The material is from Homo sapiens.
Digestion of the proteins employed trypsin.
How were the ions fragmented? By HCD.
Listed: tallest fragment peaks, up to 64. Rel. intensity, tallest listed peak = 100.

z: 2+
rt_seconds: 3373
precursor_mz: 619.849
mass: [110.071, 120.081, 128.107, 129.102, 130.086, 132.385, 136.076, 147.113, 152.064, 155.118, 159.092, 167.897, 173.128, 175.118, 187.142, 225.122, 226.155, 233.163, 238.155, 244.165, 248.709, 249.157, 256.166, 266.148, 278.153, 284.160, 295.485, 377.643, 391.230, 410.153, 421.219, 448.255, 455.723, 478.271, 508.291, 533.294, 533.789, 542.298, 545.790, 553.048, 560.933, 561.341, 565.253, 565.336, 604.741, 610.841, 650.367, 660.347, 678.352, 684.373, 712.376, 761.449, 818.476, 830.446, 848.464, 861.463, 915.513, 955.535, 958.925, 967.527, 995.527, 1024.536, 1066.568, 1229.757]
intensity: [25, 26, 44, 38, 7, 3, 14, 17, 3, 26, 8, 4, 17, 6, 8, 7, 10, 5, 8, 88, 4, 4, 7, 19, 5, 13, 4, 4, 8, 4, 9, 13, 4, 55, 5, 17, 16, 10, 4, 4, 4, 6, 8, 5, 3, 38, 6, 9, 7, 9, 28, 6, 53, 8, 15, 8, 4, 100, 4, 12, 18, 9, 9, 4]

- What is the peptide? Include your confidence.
  (ac)-LQHGSILGFPK
How sure: very high

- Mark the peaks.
  immonium H 110.071
immonium F 120.081
a1 128.107
y1-H2O 129.102
y1-NH3 130.086
y1 147.113
y2-H2O 226.155
y2 244.165
a2 256.166
b2-H2O 266.148
b2 284.160
y3 391.230
b3 421.219
y4 448.255
y9^2+ 478.271
y10-H2O^2+ 533.294
y10-NH3^2+ 533.789
y10^2+ 542.298
y5 561.341
precursor-H2O^2+ 610.841
b6-H2O 660.347
b6 678.352
y7 761.449
y8 818.476
b8-H2O 830.446
b8 848.464
y9 955.535
b9 995.527
y10-NH3 1066.568

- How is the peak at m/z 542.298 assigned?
  The signal at m/z 542.298 is annotated y10^2+: the last 10 residues (QHGSILGFPK), charge 2+.

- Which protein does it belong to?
  Glutamate dehydrogenase 2, mitochondrial (GLUD2, P49448), residues 353 to 363 (shared; other genes: 1).

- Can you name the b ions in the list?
  b2, b3, b6, b8 and b9.

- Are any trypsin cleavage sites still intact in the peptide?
  None were missed.